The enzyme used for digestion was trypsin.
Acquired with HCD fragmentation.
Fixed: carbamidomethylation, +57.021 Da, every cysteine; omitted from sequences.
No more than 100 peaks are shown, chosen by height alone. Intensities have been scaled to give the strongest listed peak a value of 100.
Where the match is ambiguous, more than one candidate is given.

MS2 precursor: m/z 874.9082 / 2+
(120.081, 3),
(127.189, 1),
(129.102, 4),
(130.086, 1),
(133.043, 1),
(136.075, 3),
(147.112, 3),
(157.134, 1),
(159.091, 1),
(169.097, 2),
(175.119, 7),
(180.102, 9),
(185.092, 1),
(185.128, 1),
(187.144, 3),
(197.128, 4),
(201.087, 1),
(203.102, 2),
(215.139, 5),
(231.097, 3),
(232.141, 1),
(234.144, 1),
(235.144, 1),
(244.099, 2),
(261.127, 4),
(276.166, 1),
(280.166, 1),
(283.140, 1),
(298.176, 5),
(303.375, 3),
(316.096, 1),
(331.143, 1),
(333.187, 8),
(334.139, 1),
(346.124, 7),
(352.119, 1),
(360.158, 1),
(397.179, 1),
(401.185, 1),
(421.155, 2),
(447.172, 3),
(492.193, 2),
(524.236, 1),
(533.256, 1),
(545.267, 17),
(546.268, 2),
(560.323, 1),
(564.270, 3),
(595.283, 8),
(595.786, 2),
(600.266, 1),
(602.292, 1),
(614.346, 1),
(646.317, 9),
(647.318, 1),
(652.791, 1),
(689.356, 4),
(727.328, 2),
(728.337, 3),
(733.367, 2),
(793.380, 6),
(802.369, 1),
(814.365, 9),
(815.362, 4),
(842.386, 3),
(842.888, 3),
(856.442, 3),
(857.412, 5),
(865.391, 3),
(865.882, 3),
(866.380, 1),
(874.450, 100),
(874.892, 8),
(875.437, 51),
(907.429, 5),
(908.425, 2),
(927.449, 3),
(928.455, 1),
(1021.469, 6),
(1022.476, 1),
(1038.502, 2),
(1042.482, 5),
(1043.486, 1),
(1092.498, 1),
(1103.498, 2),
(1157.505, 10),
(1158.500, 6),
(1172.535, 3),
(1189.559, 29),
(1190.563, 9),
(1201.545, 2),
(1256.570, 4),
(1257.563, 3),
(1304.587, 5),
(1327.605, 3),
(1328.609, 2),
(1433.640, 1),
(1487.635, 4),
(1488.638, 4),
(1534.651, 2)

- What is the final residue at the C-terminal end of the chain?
  It is arginine (R).

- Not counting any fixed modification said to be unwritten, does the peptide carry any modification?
  Nope.

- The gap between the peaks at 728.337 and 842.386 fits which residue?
  It works out to 114.049, which fits asparagine (N) (residue mass 114.043).

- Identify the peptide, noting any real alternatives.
  ITTEDPANNFTPDTGR
Probability: 99%

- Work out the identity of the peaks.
  120.081 (imm(F)), 169.097 (internal PA), 175.119 (y(1)), 185.092 (internal TT-H2O), 187.144 (a(2)), 197.128 (b(2)-H2O), 203.102 (internal TT), 215.139 (b(2)), 231.097 (internal TE), 232.141 (y(2)), 283.140 (internal PAN), 298.176 (b(3)-H2O), 333.187 (y(3)), 346.124 (internal TED), 447.172 (internal TTED), 545.267 (y(5)), 546.268 (y(5) isotope), 595.283 (y(11)++), 595.786 (y(11)++ isotope), 646.317 (y(6)), 647.318 (y(6) isotope), 652.791 (y(12)++), 728.337 (b(7)), 793.380 (y(7)), 842.386 (b(8)), 907.429 (y(8)), 908.425 (y(8) isotope), 1021.469 (y(9)), 1022.476 (y(9) isotope), 1092.498 (y(10)), 1103.498 (b(10)), 1172.535 (y(11)-NH3), 1189.559 (y(11)), 1190.563 (y(11) isotope), 1304.587 (y(12)), 1433.640 (y(13))

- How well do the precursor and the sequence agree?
  By calculation the m/z is 874.9079, which means an error of +0.3 ppm.

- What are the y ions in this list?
  y1, y2, y3, y5, y6, y7, y8, y9, y10, y11, y12 and y13.

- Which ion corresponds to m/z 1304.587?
  The peak at m/z 1304.587 is assigned to y(12), which represents the last 12 residues (DPANNFTPDTGR), charge 1+.